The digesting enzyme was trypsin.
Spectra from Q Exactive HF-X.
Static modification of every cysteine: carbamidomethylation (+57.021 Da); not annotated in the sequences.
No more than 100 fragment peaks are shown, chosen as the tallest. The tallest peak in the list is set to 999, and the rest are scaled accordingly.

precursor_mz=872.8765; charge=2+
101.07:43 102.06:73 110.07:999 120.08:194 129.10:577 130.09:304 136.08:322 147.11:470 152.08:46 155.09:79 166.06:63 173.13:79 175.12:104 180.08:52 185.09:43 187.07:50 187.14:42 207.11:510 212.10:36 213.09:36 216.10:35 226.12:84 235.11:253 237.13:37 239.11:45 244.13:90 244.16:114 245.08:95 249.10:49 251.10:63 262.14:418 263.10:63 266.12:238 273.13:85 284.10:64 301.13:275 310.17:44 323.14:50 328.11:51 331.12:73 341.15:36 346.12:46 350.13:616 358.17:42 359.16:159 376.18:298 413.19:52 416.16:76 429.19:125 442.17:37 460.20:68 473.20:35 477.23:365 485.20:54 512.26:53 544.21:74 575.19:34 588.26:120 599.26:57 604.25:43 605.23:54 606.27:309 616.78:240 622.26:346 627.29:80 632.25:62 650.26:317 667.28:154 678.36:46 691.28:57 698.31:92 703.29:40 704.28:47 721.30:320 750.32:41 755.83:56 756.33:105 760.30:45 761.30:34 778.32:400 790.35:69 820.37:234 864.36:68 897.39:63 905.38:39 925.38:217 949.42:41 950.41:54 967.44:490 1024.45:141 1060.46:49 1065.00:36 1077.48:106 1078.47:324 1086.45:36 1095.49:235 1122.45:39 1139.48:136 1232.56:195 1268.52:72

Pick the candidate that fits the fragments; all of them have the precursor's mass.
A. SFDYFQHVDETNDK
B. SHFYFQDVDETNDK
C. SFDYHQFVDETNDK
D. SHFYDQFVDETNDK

C, SFDYHQFVDETNDK.

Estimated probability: 99%
Ions assigned: y1 = 147.11, y2 = 262.14, y3 = 376.18, y4 = 477.23, y5 = 606.27, y6 = 721.30, y7 = 820.37, y8 = 967.44, y9 = 1095.49, y10 = 1232.56, y10^2 = 616.78, y11^2 = 698.31, y12^2 = 755.83, b2 = 235.11, b3 = 350.13, b5 = 650.26, b6 = 778.32, b7 = 925.38, b8 = 1024.45, b9 = 1139.48, b10 = 1268.52, y1-18 = 129.10, y1-17 = 130.09, y2-18 = 244.13, y3-18 = 358.17, y3-17 = 359.16, y4-17 = 460.20, y5-18 = 588.26, y6-18 = 703.29, y6-17 = 704.28, y8-18 = 949.42, y8-17 = 950.41, y9-18 = 1077.48, y9-17 = 1078.47, b5-18 = 632.25, b6-18 = 760.30, b9-17 = 1122.45, a2 = 207.11, a5 = 622.26, a6 = 750.32, a7 = 897.39, parent-17^2 = 864.36, int TN = 216.10, int DE = 245.08, int FD = 263.10, int HQ = 266.12, int YH-28 = 273.13, int YH = 301.13, int DET-18 = 328.11, int TND = 331.12, int DET = 346.12, int HQF = 413.19, int DYH = 416.16, int YHQ = 429.19, int HQFV = 512.26, int DYHQ = 544.21, immonium Q = 101.07, immonium E = 102.06, immonium H = 110.07, immonium F = 120.08, immonium Y = 136.08